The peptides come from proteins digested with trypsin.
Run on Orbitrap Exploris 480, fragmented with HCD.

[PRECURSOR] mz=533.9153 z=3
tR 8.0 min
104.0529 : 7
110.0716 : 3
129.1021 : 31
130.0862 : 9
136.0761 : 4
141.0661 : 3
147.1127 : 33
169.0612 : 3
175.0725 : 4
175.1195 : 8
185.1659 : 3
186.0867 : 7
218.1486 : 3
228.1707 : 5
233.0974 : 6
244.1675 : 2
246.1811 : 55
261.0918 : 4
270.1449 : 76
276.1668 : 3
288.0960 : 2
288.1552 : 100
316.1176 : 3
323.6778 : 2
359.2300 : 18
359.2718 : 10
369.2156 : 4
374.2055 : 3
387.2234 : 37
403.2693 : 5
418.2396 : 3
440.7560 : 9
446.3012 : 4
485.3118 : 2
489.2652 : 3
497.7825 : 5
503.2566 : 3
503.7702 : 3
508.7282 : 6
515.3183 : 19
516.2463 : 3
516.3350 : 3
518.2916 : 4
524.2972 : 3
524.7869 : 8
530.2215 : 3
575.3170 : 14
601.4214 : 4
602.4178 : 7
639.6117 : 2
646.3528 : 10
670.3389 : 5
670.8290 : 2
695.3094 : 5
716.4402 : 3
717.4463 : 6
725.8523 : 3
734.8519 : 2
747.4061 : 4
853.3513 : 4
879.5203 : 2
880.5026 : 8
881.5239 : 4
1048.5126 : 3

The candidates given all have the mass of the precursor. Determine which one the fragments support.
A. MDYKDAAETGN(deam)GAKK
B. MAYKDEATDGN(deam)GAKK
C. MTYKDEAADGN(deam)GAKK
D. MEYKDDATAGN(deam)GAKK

MEYKDDATAGN(deam)GAKK, labeled D.

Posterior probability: 98%
Peak labels:
imm M: 104.0529
y1-H2O: 129.1021
y1-NH3: 130.0862
imm Y: 136.0761
y1: 147.1127
a2: 233.0974
b2: 261.0918
y7(2+): 323.6778
y8(2+): 374.2055
y4: 403.2693
y5: 518.2916
y6: 575.3170
y7: 646.3528
y13(2+): 670.3389
y14-H2O(2+): 725.8523
y14(2+): 734.8519
y8: 747.4061
b7: 853.3513